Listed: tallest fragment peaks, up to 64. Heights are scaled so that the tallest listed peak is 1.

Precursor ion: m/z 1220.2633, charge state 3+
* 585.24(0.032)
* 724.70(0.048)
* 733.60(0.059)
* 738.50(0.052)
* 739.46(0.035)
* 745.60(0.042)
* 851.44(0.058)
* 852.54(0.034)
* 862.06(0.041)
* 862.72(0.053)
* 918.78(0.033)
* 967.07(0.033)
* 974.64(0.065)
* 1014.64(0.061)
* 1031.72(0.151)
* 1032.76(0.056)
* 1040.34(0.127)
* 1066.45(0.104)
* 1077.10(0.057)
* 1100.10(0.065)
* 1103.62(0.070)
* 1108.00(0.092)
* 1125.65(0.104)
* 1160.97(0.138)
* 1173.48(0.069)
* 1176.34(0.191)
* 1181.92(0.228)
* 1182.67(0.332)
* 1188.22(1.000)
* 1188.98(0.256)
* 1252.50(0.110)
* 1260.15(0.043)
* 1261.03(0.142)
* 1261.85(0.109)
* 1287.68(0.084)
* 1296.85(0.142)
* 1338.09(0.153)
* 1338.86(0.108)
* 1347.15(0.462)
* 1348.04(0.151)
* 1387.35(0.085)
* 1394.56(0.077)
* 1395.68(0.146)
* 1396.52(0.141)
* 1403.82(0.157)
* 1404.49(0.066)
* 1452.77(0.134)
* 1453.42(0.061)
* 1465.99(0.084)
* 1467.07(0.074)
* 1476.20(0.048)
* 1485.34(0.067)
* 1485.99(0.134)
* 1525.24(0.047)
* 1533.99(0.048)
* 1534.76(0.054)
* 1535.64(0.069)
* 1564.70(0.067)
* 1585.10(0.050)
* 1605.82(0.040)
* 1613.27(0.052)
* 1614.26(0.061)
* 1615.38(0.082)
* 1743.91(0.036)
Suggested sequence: GEFTGTYITAVTATS(ph)NEIKESPLHGTQNTINKR 55%; else GEFTGTYITAVTAT(ph)SNEIKESPLHGTQNTINKR 15%; else GEFTGTYITAVT(ph)ATSNEIKESPLHGTQNTINKR 15%; else GEFTGTYITAVTATSNEIKES(ph)PLHGTQNTINKR 10%
Same sequence; the site is what is uncertain.
Protein match: Avidin (AVD, P02701)
Identified fragments (best match): 733.60 [y13^2+]; 745.60 [y6]; 851.44 [b8-H2O]; 852.54 [b8-H2O M+1]; 862.06 [y15^2+]; 918.78 [y16^2+]; 974.64 [y8]; 1031.72 [y9 or y18-NH3^2+]; 1040.34 [y18^2+]; 1160.97 [y21-H3PO4^2+]; 1260.15 [y22^2+]; 1261.03 [y23-H3PO4^2+]; 1347.15 [y25-H3PO4^2+]; 1395.68 [y25^2+ or b14-H2O]; 1465.99 [b28-H3PO4^2+ or y13]; 1533.99 [y27^2+]; 1535.64 [y28-H3PO4^2+]; 1614.26 [y30-H3PO4^2+]

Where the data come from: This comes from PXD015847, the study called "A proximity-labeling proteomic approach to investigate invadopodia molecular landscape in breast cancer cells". The sample under study is from Homo sapiens. Recorded for this sample: strain: MDA-MB-231; material: cells; extract: avidin pulldown of biotinylated proteins. Proteins were subjected to digestion with trypsin. Run on LTQ Orbitrap Velos. Fragments were measured at unit resolution, so match them within 0.5 m/z.